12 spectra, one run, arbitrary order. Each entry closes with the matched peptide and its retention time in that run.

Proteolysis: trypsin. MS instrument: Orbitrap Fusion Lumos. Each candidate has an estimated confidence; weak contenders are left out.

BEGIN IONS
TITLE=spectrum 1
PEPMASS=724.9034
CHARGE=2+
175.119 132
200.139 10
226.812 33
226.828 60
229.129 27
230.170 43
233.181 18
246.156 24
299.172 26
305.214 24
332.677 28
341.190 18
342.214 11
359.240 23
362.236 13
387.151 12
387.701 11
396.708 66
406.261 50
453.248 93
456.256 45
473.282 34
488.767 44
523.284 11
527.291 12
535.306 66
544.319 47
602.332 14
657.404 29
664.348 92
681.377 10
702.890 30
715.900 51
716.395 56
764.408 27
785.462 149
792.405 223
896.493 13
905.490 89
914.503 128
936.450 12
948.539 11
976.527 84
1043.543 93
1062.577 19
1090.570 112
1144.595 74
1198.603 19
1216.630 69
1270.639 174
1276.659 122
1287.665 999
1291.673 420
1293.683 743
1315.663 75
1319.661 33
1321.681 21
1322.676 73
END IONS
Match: [+304.2071]-TEEQLANIAR, firm, 99%
Peak assignments: 175.12 y1+, 229.13 y2-NH3+, 246.16 y2+, 299.17 int LAN, 305.21 cleaved tag, 342.21 y3-NH3+, 359.24 y3+, 387.15 int EEQ, 406.26 b1+, 456.26 y4-NH3+, 473.28 y4+, 527.29 y5-NH3+, 535.31 b2+, 544.32 y5+, 657.40 y6+, 664.35 b3+, 715.90 prec-H2O++, 716.40 prec-NH3++, 764.41 a4+, 785.46 y7+, 792.41 b4+, 896.49 y8-H2O+, 905.49 b5+, 914.50 y8+, 976.53 b6+, 1043.54 y9+, 1062.58 a7+, 1090.57 b7+
Recorded at 53.2 min

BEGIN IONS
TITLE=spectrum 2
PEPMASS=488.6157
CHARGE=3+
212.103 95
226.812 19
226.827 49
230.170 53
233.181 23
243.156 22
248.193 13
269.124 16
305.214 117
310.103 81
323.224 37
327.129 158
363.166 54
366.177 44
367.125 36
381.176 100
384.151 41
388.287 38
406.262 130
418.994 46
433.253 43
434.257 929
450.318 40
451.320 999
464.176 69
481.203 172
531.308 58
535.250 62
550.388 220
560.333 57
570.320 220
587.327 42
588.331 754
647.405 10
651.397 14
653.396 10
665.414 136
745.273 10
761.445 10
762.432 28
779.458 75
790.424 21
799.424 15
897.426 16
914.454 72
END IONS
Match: [+304.2071]-EPGPNDVK[+304.2071], firm, 99%
Peak assignments: 212.10 int PN, 269.12 int GPN, 305.21 cleaved tag, 327.13 int PND, 366.18 int PGPN, 384.15 int GPND, 406.26 a1+, 434.26 b1+, 451.32 y1+, 481.20 int PGPND, 531.31 b2+, 550.39 y2+, 560.33 a3+, 570.32 b3-H2O+, 588.33 b3+, 647.41 y3-H2O+, 665.41 y3+, 761.45 y4-H2O+, 762.43 y4-NH3+, 779.46 y4+, 799.42 b5+, 897.43 b6-NH3+, 914.45 b6+
Recorded at 43.5 min

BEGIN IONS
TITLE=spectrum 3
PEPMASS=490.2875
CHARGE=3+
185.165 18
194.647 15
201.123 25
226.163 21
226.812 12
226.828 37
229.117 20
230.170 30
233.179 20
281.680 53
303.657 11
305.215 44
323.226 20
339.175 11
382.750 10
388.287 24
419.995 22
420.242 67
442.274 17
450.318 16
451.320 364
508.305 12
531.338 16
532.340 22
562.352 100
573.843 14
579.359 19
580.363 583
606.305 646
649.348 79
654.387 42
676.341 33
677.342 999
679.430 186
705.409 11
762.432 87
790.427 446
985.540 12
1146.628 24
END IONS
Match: [+304.2071]-DADALVEK[+304.2071], firm, 99%
Peak assignments: 201.12 int VE-CO, 226.16 y1++, 229.12 int VE, 281.68 y2-H2O++, 305.22 cleaved tag, 420.24 b1+, 451.32 y1+, 562.35 y2-H2O+, 580.36 y2+, 606.31 b3+, 649.35 a4+, 677.34 b4+, 679.43 y3+, 762.43 a5+, 790.43 b5+
Recorded at 55.8 min

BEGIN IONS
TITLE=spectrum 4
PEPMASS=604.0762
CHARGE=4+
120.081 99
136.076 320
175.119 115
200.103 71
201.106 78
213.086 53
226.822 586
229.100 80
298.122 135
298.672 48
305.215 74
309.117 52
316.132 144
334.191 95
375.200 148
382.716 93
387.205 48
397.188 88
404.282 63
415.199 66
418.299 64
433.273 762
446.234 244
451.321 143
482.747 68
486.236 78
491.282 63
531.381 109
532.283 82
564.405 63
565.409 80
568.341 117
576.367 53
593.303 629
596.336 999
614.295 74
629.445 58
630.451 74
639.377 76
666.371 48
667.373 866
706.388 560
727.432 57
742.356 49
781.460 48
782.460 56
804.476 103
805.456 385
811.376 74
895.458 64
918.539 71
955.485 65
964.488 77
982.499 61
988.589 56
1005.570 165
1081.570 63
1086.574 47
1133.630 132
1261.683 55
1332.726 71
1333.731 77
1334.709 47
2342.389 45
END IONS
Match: [+304.2071]-QYAPMSVAQQSLVLFAAER, firm, 99%
Peak assignments: 120.08 immonium F, 136.08 immonium Y, 175.12 y1+, 200.10 int AQ, 201.11 int PM-CO, 229.10 int PM, 298.12 int PMS-H2O, 305.22 cleaved tag, 316.13 int PMS, 375.20 y3+, 415.20 int PMSV, 433.27 b1+, 446.23 y4+, 486.24 int PMSVA, 568.34 a2+, 593.30 y5+, 596.34 b2+, 614.30 int PMSVAQ, 639.38 a3+, 667.37 b3+, 706.39 y6+, 805.46 y7+, 895.46 b5+, 918.54 y8+, 964.49 b6-H2O+, 982.50 b6+, 1005.57 y9+, 1081.57 b7+, 1133.63 y10+, 1261.68 y11+, 1332.73 y12+, 1333.73 y12+ isotope
Recorded at 88.8 min

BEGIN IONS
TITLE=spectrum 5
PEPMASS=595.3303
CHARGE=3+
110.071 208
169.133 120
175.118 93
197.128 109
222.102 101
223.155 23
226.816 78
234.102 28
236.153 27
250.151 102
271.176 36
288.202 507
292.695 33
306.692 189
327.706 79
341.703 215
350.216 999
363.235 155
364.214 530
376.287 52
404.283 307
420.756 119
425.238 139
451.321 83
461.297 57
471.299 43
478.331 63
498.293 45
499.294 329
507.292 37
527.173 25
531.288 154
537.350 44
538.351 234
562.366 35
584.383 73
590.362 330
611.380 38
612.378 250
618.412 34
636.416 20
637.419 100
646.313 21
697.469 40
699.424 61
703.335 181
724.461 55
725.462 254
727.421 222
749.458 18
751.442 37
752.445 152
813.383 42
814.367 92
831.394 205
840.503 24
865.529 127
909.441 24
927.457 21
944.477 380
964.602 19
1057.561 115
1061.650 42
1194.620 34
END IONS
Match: [+304.2071]-VWHILQGDQDLR, firm, 99%
Peak assignments: 110.07 immonium H, 175.12 y1+, 271.18 y2-NH3+, 288.20 y2+, 364.21 b3++, 376.29 a1+, 404.28 b1+, 420.76 b4++, 531.29 y4+, 562.37 a2+, 590.36 b2+, 646.31 y5+, 699.42 a3+, 703.34 y6+, 727.42 b3+, 813.38 y7-H2O+, 814.37 y7-NH3+, 831.39 y7+, 840.50 b4+, 927.46 y8-NH3+, 944.48 y8+, 1057.56 y9+, 1194.62 y10+
Recorded at 73.3 min

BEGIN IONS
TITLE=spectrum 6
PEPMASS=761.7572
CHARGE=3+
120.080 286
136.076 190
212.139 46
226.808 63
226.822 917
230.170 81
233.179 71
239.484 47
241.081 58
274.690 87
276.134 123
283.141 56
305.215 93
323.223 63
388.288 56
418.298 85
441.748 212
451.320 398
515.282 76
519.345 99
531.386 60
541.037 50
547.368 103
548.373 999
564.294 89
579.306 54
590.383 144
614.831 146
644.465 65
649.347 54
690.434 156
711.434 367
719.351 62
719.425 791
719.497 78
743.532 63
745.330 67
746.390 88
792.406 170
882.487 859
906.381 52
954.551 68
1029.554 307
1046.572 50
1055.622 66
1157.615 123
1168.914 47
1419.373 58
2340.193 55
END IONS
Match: [+304.2071]-TIAEYFQATSGVYPK[+304.2071], firm, 98%
Peak assignments: 120.08 immonium F, 136.08 immonium Y, 274.69 y2++, 276.13 int FQ, 305.22 cleaved tag, 451.32 y1+, 519.35 b2+, 548.37 y2+, 590.38 b3+, 711.43 y3+, 719.43 b4+, 882.49 b5+, 954.55 y6+, 1029.55 b6+, 1157.62 b7+
Recorded at 83.2 min

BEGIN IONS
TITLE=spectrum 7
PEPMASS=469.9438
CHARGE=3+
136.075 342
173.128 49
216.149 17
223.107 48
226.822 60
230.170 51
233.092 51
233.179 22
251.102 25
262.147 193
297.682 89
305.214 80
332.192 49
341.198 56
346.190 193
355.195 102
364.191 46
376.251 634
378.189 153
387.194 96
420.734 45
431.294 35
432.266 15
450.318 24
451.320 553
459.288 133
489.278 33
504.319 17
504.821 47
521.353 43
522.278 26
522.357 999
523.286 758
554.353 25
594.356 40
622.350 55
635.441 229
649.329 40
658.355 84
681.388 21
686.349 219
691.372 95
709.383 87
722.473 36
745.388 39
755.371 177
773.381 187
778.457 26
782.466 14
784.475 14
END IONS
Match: [+304.2071]-AM[+15.9949]YSIAK[+304.2071], firm, 99%
Peak assignments: 136.08 immonium Y, 223.11 int YS-CO, 233.09 int YS-H2O, 251.10 int YS, 305.21 cleaved tag, 376.25 b1+, 451.32 y1+, 459.29 b2-CH4SO+, 522.36 y2+, 523.29 b2+, 622.35 b3-CH4SO+, 635.44 y3+, 658.36 a3+, 686.35 b3+, 709.38 b4-CH4SO+, 722.47 y4+, 745.39 a4+, 755.37 b4-H2O+, 773.38 b4+
Recorded at 51.9 min

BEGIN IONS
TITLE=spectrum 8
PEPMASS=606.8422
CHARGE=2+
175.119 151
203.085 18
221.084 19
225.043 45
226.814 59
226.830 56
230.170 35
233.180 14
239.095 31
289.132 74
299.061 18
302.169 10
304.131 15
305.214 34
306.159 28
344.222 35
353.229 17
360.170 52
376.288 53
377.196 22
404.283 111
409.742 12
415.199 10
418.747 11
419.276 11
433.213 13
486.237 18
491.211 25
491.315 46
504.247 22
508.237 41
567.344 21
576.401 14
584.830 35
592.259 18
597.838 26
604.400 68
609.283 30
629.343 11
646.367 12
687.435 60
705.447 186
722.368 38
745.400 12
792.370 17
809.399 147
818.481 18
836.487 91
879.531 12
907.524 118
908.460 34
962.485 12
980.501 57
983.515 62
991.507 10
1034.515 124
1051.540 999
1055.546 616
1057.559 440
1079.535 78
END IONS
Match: [+304.2071]-VSLTMAMR, firm, 99%
Peak assignments: 175.12 y1+, 289.13 y2-NH3+, 302.17 int SLT, 304.13 int TMA, 305.21 cleaved tag, 306.16 y2+, 360.17 y3-NH3+, 376.29 a1+, 377.20 y3+, 404.28 b1+, 433.21 int SLTM, 491.21 y4-NH3+, 491.32 b2+, 508.24 y4+, 576.40 a3+, 592.26 y5-NH3+, 597.84 prec-H2O++, 604.40 b3+, 609.28 y5+, 687.44 b4-H2O+, 705.45 b4+, 722.37 y6+, 792.37 y7-NH3+, 809.40 y7+, 818.48 b5-H2O+, 836.49 b5+, 879.53 a6+, 907.52 b6+
Recorded at 65.8 min

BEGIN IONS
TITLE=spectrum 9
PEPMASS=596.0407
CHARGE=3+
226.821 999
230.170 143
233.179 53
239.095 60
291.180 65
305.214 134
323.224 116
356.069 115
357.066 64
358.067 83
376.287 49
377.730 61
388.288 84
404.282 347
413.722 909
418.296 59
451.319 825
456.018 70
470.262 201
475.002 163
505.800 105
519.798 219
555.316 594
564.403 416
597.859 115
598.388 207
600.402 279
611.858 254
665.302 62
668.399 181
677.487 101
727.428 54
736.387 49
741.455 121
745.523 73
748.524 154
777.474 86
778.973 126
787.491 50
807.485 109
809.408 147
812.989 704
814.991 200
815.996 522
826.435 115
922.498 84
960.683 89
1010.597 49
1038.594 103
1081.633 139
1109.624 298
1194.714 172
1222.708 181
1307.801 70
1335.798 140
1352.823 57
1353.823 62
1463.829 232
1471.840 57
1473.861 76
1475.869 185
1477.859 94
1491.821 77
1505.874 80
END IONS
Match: [+304.2071]-SRYDLVAILK[+304.2071], firm, 99%
Peak assignments: 305.21 cleaved tag, 413.72 b4++, 451.32 y1+, 470.26 b5++, 519.80 b6++, 555.32 b7++, 564.40 y2+, 611.86 b8++, 668.40 b9++, 677.49 y3+, 748.52 y4+, 809.41 b4-NH3+, 826.44 b4+, 922.50 b5-NH3+, 960.68 y6+, 1010.60 a6+, 1038.59 b6+, 1081.63 a7+, 1109.62 b7+, 1194.71 a8+, 1222.71 b8+, 1307.80 a9+, 1335.80 b9+
Recorded at 77.2 min

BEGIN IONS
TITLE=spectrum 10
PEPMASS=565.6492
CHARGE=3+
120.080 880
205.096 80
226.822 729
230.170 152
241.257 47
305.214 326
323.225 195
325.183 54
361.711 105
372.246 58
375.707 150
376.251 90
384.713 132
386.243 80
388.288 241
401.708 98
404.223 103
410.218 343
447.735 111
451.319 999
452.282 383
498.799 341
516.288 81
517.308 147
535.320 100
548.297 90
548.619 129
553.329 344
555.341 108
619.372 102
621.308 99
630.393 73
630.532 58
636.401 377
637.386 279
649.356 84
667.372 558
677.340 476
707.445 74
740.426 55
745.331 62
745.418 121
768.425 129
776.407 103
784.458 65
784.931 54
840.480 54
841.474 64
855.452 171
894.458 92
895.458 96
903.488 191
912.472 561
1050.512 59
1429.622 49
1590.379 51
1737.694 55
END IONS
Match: [+304.2071]-FTNTSGFANK[+304.2071], firm, 99%
Peak assignments: 120.08 immonium F, 205.10 int GF, 305.21 cleaved tag, 451.32 y1+, 452.28 b1+, 535.32 b2-H2O+, 553.33 b2+, 619.37 y3-NH3+, 636.40 y3+, 649.36 b3-H2O+, 667.37 b3+, 740.43 a4+, 768.43 b4+, 855.45 b5+, 894.46 b6-H2O+, 895.46 b6-H2O+ isotope, 912.47 b6+
Recorded at 61.3 min

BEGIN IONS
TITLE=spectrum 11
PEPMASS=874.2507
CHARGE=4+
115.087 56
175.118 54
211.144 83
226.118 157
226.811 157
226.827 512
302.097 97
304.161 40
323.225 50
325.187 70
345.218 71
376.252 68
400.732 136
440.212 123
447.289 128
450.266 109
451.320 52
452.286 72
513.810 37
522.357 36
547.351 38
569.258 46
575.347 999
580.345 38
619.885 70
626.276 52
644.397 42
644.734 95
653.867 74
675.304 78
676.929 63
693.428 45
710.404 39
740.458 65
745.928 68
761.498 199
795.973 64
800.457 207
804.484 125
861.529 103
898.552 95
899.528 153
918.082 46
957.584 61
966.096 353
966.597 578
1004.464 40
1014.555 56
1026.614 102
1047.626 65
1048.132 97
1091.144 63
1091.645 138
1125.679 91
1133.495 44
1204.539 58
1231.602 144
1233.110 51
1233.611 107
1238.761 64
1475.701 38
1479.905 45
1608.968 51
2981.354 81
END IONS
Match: [+304.2071]-AAQPQVDEGLSYPLLQQLLVQHPGK[+304.2071]R, firm, 99%
Peak assignments: 175.12 y1+, 211.14 int PL, 226.12 int QP, 302.10 int DEG, 325.19 int PQV, 376.25 b1+, 440.21 int PQVD, 447.29 b2+, 452.29 int PLLQ, 513.81 y6++, 547.35 a3+, 569.26 int PQVDE, 575.35 b3+, 580.35 int PLLQQ, 619.89 y8++, 626.28 int PQVDEG, 644.40 y14+++, 644.73 y14+++ isotope, 693.43 int PLLQQL, 740.46 y10++, 761.50 y4+, 795.97 y11-NH3++, 800.46 b5+, 804.48 y11++, 898.55 y5+, 899.53 b6+, 957.58 y14-NH3++, 966.10 y14++, 966.60 y14++ isotope, 1014.56 b7+, 1026.61 y6+, 1047.63 y15++, 1048.13 y15++ isotope, 1091.14 y16++, 1091.65 y16++ isotope, 1125.68 y7+, 1238.76 y8+, 1479.91 y10+
Recorded at 85.0 min

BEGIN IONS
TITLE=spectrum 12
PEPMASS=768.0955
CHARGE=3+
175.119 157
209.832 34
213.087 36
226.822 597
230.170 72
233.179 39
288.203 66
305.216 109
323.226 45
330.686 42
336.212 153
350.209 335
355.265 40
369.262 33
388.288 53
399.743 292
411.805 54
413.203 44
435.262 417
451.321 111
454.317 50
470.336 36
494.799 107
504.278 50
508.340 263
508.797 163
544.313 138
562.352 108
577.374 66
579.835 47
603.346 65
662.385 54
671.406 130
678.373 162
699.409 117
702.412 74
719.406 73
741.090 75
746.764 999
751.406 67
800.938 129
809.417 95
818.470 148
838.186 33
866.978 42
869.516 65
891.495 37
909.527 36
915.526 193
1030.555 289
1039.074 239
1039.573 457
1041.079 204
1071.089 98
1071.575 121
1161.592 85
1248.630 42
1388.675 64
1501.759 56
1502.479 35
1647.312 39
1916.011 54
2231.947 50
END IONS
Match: [+304.2071]-K[+304.2071]LGM[+15.9949]SMDNVVVTLDR, firm, 99%
Peak assignments: 175.12 y1+, 305.22 cleaved tag, 369.26 b1++, 454.32 b3++, 504.28 y4+, 603.35 y5+, 702.41 y6+, 746.76 prec-CH4SO+++, 751.41 b8++, 800.94 b9++, 891.50 b11-NH3++, 915.53 y8+, 1030.56 y9+, 1161.59 y10+, 1248.63 y11+, 1388.68 y13-CH4SO+, 1501.76 y14-CH4SO+
Recorded at 71.4 min